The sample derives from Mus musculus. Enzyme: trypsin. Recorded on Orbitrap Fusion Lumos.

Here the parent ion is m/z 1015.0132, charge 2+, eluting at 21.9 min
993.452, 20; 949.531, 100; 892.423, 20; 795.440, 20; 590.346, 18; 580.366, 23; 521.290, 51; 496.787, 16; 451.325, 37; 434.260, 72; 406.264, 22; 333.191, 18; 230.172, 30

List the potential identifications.
(+304.21)-ESPGGC(+57.02)TSPGSQEK(+304.21) (prob. 99%)

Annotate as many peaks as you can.
y6 (949.531); b1 (434.260); b2 (521.290); y1 (451.325); y2 (580.366); a1 (406.264); b7 (993.452); b6 (892.423); a3 (590.346)

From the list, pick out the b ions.
b1, b2, b6 and b7.

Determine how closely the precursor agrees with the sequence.
Theory gives m/z 1015.0112; the error is then +1.9 ppm.

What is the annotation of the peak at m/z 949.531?
The identity of the m/z 949.531 peak is y6: the last 6 residues (PGSQEK), charge 1+.

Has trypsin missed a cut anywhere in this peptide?
No missed sites.